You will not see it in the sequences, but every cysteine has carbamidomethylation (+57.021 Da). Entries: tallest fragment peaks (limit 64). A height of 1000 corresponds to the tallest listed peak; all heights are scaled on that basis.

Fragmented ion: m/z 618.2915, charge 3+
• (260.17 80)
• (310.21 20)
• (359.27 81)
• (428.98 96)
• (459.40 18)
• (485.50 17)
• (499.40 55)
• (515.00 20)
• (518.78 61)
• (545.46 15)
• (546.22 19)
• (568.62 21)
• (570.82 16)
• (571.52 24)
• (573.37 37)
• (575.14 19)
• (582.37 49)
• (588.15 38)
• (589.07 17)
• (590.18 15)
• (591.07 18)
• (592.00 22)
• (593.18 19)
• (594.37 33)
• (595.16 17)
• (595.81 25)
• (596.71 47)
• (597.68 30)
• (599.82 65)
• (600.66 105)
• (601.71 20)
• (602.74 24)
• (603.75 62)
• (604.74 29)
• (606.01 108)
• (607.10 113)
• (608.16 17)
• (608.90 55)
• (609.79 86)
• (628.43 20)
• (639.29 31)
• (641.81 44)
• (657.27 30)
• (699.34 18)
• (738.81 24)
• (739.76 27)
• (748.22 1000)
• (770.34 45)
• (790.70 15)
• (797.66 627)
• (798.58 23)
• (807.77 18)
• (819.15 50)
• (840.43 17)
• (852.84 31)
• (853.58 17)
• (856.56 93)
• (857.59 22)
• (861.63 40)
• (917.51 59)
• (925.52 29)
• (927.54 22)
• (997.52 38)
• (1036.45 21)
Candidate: MQVPGEHFAPMGPNGQR
ID confidence: secure, 99%
Modifications: none | Calculated mass: 1851.8509 Da | Share of listed intensity explained: 54% | Bonds covered: 6 of 16 | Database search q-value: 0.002 | From protein: SED5-binding protein 3 (SFB3, P38810) | Residues: 248-264 | Neutral mass: 1851.853 Da
Fragment matches:
  748.22 y14(2+)
  797.66 y15(2+)
  428.98 y8(2+)
  856.56 y8
  359.27 b3
  260.17 b2
  641.81 b12(2+)
  861.63 y16(2+)
  997.52 b9
  927.54 y9
  857.59 y8 isotope

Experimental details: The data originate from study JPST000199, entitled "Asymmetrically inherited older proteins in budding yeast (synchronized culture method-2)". Material from Saccharomyces cerevisiae was analysed. Conditions of this sample: run type: fraction series; material: daughter cells; time: one synchronized cell cycle from virgin G1 cells; fraction: 15. The digest was prepared with trypsin. Measured on LTQ Orbitrap. The fragment scans are low resolution (about ±0.5 m/z).